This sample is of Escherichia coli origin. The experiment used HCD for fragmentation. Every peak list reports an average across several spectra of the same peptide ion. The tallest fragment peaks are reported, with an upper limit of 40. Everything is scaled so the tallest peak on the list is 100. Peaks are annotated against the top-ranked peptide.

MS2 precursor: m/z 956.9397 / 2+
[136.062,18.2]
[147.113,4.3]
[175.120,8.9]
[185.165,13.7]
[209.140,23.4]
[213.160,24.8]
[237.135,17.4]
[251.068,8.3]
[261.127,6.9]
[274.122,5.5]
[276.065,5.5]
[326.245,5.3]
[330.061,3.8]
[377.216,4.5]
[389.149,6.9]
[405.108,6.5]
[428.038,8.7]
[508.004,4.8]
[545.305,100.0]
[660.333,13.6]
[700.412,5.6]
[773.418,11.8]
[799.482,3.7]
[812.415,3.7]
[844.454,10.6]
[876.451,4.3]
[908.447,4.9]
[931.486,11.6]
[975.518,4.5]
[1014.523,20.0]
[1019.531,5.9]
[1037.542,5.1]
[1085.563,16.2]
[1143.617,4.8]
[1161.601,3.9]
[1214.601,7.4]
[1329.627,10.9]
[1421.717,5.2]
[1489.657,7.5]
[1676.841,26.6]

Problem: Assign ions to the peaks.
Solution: y1 = 175.120 | y3 = 377.216 | y5 = 545.305 | y6 = 660.333 | y7 = 773.418 | y8 = 844.454 | y9 = 931.486 | b2 = 213.160 | b3 = 326.245 | y10-H3PO4 = 1014.523 | y11-H3PO4 = 1085.563 | y12-H3PO4 = 1214.601 | y13-H3PO4 = 1329.627 | y14-H3PO4 = 1489.657 | a2 = 185.165 | internal-LC(+57.02) = 274.122 | internal-C(+57.02)D = 276.065 | internal-LC(+57.02)D = 389.149 | internal-C(+57.02)DE = 405.108

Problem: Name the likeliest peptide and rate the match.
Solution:
  VLLC(+57.02)DEAT(+79.97)SALDPATTR | highly likely, 90%
  VLLC(+57.02)DEATS(+79.97)ALDPATTR | less likely, 5%
Too few site-determining ions to place the modification firmly.

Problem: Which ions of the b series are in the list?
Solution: b2 and b3.

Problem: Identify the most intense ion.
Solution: At m/z 545.305 the ion is y5, which denotes the last 5 residues (PATTR), charge 1+.